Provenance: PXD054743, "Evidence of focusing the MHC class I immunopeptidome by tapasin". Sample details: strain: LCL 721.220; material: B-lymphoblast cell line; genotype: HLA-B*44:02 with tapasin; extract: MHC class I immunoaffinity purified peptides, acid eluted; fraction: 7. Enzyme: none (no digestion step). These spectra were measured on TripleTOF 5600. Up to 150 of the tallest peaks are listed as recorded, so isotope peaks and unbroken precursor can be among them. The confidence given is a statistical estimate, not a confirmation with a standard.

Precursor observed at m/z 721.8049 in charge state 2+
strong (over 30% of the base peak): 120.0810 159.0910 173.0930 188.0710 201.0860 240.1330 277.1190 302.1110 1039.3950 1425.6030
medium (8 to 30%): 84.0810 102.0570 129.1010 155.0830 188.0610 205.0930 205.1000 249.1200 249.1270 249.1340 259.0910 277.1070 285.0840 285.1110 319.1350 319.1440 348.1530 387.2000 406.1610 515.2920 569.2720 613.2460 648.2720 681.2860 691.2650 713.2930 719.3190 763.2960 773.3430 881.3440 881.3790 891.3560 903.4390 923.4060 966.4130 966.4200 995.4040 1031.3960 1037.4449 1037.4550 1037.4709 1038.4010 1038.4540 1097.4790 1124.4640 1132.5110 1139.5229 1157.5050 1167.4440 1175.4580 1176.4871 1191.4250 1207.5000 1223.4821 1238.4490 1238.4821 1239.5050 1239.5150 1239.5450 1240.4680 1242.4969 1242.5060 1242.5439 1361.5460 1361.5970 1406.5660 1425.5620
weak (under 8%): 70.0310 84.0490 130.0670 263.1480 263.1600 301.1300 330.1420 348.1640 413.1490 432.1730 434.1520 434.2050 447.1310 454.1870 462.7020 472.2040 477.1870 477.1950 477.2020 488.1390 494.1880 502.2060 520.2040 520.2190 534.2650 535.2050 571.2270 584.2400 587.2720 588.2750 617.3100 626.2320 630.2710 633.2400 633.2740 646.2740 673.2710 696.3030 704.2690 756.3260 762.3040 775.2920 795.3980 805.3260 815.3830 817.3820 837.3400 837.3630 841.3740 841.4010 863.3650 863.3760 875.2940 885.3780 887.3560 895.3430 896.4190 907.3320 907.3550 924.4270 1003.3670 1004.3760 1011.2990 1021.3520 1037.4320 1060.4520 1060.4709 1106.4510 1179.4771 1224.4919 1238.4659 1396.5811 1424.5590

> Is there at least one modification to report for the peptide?
The answer is yes: oxidation on M7.

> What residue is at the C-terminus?
The residue is tryptophan (W).

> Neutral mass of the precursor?
Evaluating 2 × (m/z − 1.00728) gives 1441.595 Da.

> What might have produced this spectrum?
AEFEEKM(ox)NENW
P(correct): 99%
Next best: none

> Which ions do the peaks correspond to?
159.09 [immonium W], 201.09 [b(2)], 173.09 [a(2)], 120.08 [immonium F], 302.11 [y(2)-NH3], 1124.46 [b(9)], 205.10 [y(1)], 348.15 [b(3)], 1238.48 [b(10)], 406.16 [int. EFE], 319.14 [y(2)], 881.38 [b(7)], 995.40 [b(8)], 713.29 [parent-NH3++], 966.41 [y(7)], 613.25 [y(9)-NH3++], 84.08 [immonium K-NH3], 1242.51 [y(9)], 535.21 [int. EFEE], 1106.45 [b(9)-H2O], 1060.45 [b(9)-CH4SO], 837.34 [y(6)], 330.14 [b(3)-H2O], 863.37 [b(7)-H2O], 301.13 [y(2)-H2O], 477.20 [b(4)]

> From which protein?
Protein FAM133A (FAM133A, Q8N9E0), residues 59 to 69 (other genes whose proteins hold it: 1).